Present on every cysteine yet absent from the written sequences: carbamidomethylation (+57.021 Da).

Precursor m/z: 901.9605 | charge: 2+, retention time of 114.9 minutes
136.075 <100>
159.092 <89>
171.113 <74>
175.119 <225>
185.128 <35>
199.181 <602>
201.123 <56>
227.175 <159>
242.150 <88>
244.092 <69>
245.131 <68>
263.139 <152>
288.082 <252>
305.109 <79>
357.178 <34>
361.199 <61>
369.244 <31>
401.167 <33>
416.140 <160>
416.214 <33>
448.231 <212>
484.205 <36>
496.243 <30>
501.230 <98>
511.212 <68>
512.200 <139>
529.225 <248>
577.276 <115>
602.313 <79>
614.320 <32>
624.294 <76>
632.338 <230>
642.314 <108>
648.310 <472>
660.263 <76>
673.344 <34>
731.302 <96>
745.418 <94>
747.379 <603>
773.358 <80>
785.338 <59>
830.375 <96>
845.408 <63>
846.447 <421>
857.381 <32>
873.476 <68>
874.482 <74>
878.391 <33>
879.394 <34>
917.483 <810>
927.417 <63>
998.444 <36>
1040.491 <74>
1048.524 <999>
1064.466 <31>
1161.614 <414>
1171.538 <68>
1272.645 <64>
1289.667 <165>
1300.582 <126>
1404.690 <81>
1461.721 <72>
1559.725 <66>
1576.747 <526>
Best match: LIDGDQLMAVVAESWR, probability 99%
Mods: none
Precursor mass error: +1.8 ppm
Matched intensity: 73%
Bond coverage: 14 of 15
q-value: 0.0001
Source protein: Phosphoglucosamine mutase (glmM, A0ABX6EL20)
Residues the ladder does not order: none
Identified fragments: immonium W (159.09), internal-AV (171.11), y1 (175.12), a2 (199.18), b2 (227.18), internal-QL (242.15), internal-DQ (244.09), internal-LM (245.13), internal-DGD (288.08), internal-DQL (357.18), y2 (361.20), internal-IDGD (401.17), internal-DGDQ (416.14), y3 (448.23), b5-H2O (496.24), y4 (577.28), b6-H2O (624.29), b6 (642.31), y5 (648.31), y6 (747.38), y7 (846.45), y8 (917.48), y9 (1048.52), y10 (1161.61), y11-NH3 (1272.65), y11 (1289.67), y12 (1404.69), y13 (1461.72), y14-NH3 (1559.73), y14 (1576.75)

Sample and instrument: This one is from Methylocystis hydrogenophila. Sample conditions: strain: SC2; material: cells. Enzyme used for proteolysis: trypsin. Data acquired on Q Exactive.